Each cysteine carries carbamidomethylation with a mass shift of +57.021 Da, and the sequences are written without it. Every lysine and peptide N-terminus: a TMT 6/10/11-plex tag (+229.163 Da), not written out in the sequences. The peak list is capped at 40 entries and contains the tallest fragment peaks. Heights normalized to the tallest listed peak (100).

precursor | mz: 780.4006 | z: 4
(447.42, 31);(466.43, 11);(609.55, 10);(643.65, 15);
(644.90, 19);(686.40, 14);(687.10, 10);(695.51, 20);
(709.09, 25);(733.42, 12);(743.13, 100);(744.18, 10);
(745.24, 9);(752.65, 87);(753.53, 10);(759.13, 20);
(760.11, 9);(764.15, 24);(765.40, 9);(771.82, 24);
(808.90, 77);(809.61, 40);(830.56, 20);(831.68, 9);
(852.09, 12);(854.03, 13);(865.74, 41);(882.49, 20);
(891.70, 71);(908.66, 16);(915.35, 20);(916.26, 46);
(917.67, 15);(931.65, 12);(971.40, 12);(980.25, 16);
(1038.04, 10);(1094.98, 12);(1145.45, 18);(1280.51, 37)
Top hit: DGDVTITNDGATILSMMDVDHQIAK (90%)
Modified residues: only the fixed ones; Monoisotopic mass: 3117.5728 Da; Precursor error: +0.2 ppm; Intensity explained: 54%; Bonds covered: 9 of 24; From protein: T-complex protein 1 subunit epsilon (Cct5, P80316); Protein's organism: Mus musculus; Order not shown by the fragments: D1-I6, N8-D9, G10-A11, I13-S15, M17-Q22, A24-K25
Assignments: 447.42 y2, 466.43 b7^2+, 643.65 y9^2+, 695.51 b12^2+, 709.09 y10^2+, 743.13 b13-H2O^2+, 808.90 y12^2+ or b14^2+, 830.56 b6, 831.68 b6 M+1, 852.09 b15^2+, 865.74 y13^2+, 908.66 b16-H2O^2+, 916.26 y14^2+, 917.67 b16^2+, 931.65 b7, 980.25 y16^2+, 1094.98 y18^2+, 1145.45 y19^2+, 1280.51 b22^2+

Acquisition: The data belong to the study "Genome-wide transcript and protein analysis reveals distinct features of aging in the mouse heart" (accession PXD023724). The sample is from Mus musculus. Peptides were generated by digestion with trypsin. Spectra were acquired by CID fragmentation; the instrument was Orbitrap Fusion. Fragments were measured at unit resolution, so match them within 0.5 m/z.